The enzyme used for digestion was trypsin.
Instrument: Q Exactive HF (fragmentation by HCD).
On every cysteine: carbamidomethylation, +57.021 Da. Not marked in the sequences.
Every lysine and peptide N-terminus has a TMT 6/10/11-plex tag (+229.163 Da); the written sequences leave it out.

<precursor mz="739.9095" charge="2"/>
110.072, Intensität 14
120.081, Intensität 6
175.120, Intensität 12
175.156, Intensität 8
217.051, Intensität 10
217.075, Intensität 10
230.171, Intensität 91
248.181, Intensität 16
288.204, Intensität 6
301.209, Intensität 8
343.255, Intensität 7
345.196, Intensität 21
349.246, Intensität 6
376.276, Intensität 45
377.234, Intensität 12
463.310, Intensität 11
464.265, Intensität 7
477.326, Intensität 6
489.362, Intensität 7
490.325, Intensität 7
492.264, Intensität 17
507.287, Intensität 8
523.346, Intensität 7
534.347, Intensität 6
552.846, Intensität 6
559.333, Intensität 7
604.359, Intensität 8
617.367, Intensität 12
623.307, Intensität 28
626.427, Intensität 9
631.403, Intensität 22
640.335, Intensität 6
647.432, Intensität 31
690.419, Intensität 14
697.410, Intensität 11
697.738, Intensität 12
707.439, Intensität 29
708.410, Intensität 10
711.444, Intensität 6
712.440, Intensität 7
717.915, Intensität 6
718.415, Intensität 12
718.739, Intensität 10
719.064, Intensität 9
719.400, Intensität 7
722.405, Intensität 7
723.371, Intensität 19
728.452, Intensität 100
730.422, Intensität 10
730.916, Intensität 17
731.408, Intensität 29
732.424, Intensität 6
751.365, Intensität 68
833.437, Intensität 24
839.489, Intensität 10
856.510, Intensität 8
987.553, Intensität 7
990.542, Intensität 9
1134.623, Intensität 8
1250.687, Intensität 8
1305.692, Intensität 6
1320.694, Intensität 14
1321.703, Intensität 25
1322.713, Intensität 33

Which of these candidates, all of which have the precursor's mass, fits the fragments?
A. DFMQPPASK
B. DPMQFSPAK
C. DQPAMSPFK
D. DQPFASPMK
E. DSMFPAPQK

Option A: DFMQPPASK.

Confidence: 99%
Peak annotations: y1 +K (376.276), y2 +S (463.310), y3 +A (534.347), y4 +P (631.403), y5 +P (728.452), y6 +Q (856.510), y7 +M (987.553), y8 +F (1134.623), b1 +D (345.196), b2 +F (492.264), b3 +M (623.307), b4 +Q (751.365), y6-NH3 (839.489), a2 (464.265), a4 (723.371), imm. F (120.081), intact tag (230.171)